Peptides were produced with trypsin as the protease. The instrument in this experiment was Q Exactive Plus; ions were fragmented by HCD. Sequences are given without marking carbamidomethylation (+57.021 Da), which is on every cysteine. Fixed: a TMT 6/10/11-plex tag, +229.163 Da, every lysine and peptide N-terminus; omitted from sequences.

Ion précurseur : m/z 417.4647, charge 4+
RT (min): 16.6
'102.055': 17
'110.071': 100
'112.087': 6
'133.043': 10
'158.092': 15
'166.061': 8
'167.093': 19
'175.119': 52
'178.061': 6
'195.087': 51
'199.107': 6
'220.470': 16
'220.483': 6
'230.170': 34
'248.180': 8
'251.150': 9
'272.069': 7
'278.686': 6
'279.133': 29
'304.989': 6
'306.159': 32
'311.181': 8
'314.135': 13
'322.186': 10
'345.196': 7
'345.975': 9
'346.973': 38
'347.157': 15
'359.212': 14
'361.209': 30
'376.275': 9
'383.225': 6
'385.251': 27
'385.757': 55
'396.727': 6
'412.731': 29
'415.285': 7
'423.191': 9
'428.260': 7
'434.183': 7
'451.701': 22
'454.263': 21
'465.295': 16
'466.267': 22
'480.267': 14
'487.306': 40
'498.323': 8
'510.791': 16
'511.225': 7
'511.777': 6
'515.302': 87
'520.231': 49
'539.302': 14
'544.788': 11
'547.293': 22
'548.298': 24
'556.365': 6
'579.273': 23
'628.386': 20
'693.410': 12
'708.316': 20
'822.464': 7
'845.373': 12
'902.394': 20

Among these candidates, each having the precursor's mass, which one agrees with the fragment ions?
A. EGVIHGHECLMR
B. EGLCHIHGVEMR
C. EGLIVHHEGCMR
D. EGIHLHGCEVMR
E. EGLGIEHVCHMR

A (EGVIHGHECLMR). Counting the matched b and y ions gives 17 for A, 3 for B, 3 for C, 3 for D and 3 for E.

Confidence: near certain
Marked peaks: y1 175.119 | y2 306.159 | y4 579.273 | y5 708.316 | y6 845.373 | y6++ 423.191 | y7 902.394 | y7++ 451.701 | y8++ 520.231 | y8+++ 347.157 | b1 359.212 | b3 515.302 | b4 628.386 | b5++ 383.225 | b6 822.464 | b7++ 480.267 | b8++ 544.788 | y1-NH3 158.092 | y8-H2O++ 511.225 | a3 487.306 | int HG-CO 167.093 | int HG 195.087 | int IH 251.150 | imm E 102.055 | imm H 110.071 | imm R-NH3 112.087 | imm C(cam) 133.043 | cleaved tag 230.170